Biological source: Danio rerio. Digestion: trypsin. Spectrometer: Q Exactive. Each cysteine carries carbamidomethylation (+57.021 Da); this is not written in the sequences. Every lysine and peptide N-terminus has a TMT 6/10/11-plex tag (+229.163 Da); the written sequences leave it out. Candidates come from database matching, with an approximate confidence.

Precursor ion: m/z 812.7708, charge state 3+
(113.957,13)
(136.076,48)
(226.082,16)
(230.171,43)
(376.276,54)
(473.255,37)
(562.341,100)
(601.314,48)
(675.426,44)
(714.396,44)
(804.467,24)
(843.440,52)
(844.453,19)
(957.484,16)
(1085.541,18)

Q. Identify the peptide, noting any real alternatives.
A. QDQIENQYGTLLELGEK 99%

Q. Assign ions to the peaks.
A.
m/z 562.341: y3
m/z 376.276: y1
m/z 843.440: b5
m/z 136.076: imm. Y
m/z 601.314: b3
m/z 714.396: b4
m/z 675.426: y4
m/z 230.171: whole tag
m/z 473.255: b2
m/z 804.467: y5
m/z 1085.541: b7
m/z 957.484: b6

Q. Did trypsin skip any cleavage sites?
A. None were missed.

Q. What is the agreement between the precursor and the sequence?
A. The m/z calculates to 812.7723, so the error is -1.8 ppm.

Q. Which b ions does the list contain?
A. b2, b3, b4, b5, b6 and b7.